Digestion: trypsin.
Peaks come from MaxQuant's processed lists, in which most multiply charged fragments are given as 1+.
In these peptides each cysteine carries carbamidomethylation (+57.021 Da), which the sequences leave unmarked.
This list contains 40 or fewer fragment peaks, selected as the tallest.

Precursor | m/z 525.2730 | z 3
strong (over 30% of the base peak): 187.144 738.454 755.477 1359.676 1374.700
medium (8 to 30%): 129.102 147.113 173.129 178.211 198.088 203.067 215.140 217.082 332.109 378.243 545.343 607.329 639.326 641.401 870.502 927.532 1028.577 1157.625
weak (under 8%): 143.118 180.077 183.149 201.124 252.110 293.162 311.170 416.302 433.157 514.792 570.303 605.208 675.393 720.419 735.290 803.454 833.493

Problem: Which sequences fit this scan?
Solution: TISDETGDPLELRK
Match confidence: 0.99

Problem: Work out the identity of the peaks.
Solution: y1-H2O 129.102 | y1 147.113 | int(IS-CO) 173.129 | a2 187.144 | int(IS) 201.124 | int(SD) 203.067 | b2 215.140 | int(SDE) 332.109 | y6^2 378.243 | y3 416.302 | int(SDET) 433.157 | y9^2 514.792 | y4 545.343 | y10-H2O^2 570.303 | y5-NH3 641.401 | y6-NH3 738.454 | y6 755.477 | y7 870.502 | y8 927.532 | y9 1028.577 | y10 1157.625 | y12 1359.676

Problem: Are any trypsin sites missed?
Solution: The peptide has 1, after R13.

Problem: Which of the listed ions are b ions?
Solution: b2.